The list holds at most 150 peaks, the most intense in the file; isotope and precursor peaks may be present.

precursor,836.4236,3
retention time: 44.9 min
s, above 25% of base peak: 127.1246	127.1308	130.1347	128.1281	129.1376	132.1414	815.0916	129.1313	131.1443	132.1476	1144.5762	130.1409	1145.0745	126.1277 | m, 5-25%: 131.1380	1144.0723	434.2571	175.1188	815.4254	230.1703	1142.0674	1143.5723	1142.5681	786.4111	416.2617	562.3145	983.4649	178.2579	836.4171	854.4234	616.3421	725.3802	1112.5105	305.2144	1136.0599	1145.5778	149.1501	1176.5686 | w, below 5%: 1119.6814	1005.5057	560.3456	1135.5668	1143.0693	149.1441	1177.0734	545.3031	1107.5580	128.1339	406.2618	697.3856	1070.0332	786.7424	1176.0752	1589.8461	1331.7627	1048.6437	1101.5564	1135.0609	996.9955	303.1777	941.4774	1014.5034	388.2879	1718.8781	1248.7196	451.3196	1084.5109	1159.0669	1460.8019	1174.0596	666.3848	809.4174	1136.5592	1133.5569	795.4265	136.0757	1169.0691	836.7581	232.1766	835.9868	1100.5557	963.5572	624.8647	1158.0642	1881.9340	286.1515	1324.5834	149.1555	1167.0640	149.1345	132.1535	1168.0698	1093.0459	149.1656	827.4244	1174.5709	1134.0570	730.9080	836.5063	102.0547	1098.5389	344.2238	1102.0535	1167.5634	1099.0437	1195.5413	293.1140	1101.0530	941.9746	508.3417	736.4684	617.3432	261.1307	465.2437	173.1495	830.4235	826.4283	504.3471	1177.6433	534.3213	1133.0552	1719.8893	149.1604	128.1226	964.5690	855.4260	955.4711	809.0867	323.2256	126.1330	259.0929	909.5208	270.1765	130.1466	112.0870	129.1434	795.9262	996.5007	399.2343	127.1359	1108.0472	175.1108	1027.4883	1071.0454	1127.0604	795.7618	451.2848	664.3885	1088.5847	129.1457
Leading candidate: (tmtpro)-EQYEEEM(ox)EAK(tmtpro)AELQR (confident, 99%)
Elemental formula: C94[13C]14H173N23[15N]4O38S
Precursor error: -0.7 ppm
Source protein: Myosin-6 (Myh6, Q02566)
Species: Mus musculus
Residues whose order the peaks leave open: none
Fragment matches: 102.0547 -> Imm-E; 112.0870 -> Imm-R-NH3; 126.1277 -> tag reporter; 126.1330 -> tag reporter; 127.1246 -> tag reporter; 127.1308 -> tag reporter; 127.1359 -> tag reporter; 128.1226 -> tag reporter; 128.1281 -> tag reporter; 128.1339 -> tag reporter; 129.1313 -> tag reporter; 129.1376 -> tag reporter; 129.1434 -> tag reporter; 129.1457 -> tag reporter; 130.1347 -> tag reporter; 130.1409 -> tag reporter; 130.1466 -> tag reporter; 131.1380 -> tag reporter; 131.1443 -> tag reporter; 132.1414 -> tag reporter; 132.1476 -> tag reporter; 132.1535 -> tag reporter; 136.0757 -> Imm-Y; 175.1188 -> y1+; 286.1515 -> y2-NH3+; 303.1777 -> y2+; 305.2144 -> whole tag; 399.2343 -> y3-NH3+; 406.2618 -> a1+; 416.2617 -> y3+; 434.2571 -> b1+; 534.3213 -> a2+; 545.3031 -> y4+; 560.3456 -> y7++; 562.3145 -> b2+; 616.3421 -> y5+; 617.3432 -> y5+ iso1; 624.8647 -> y8++; 697.3856 -> a3+; 725.3802 -> b3+; 795.4265 -> y11-CH4SO++; 795.9262 -> y11-CH4SO++ iso1; 815.0916 -> prec-CH4SO+++; 815.4254 -> prec-CH4SO+++ iso1; 826.4283 -> a4+; 827.4244 -> y11++; 830.4235 -> prec-H2O+++; 854.4234 -> b4+; 855.4260 -> b4+ iso1; 955.4711 -> a5+; 983.4649 -> b5+; 1048.6437 -> y6+; 1084.5109 -> a6+; 1112.5105 -> b6+; 1119.6814 -> y7+; 1158.0642 -> b14-H2O++; 1195.5413 -> b7-CH4SO+; 1248.7196 -> y8+; 1324.5834 -> b8-CH4SO+; 1331.7627 -> y9-CH4SO+; 1460.8019 -> y10-CH4SO+; 1589.8461 -> y11-CH4SO+; 1718.8781 -> y12-CH4SO+; 1719.8893 -> y12-CH4SO+ iso1

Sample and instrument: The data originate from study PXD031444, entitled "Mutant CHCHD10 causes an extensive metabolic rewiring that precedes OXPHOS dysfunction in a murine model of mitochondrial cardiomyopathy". The sample is from Mus musculus. Recorded for this sample: material: heart. The digestion used trypsin. The peptide ions were fragmented by HCD; the mass spectrometer was Orbitrap Fusion Lumos.